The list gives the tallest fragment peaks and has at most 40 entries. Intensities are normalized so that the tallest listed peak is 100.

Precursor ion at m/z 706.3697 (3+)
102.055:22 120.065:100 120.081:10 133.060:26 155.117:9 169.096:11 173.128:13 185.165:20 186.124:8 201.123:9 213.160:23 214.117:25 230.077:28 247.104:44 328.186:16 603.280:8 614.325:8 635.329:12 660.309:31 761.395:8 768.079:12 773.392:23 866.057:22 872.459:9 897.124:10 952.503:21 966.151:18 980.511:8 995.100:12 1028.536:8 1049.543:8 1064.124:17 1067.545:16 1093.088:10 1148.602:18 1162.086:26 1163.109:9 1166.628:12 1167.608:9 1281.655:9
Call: VNPATISKDAFTVLGFDHGK [probable]
Mods: none | Calculated monoisotopic mass: 2116.0953 Da | Error: -3.8 ppm | Intensity explained: 23% | Bonds covered: 6 of 19 | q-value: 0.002 | Order not fixed by the main ion series: V1-N2, P3-I6, S7-T12, F16-K20
Fragment annotation:
120.081,Imm-F
186.124,a2
214.117,b2
603.280,y5
614.325,b12-H2O^2
660.309,y6
761.395,y14^2
773.392,y7
872.459,y8
952.503,y18^2
980.511,b10-NH3

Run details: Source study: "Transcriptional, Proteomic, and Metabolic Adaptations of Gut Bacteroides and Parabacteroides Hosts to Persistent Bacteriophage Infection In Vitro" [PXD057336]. Proteolysis was carried out with trypsin. The measurements used Orbitrap Exploris 480 as the mass spectrometer and HCD for fragmentation.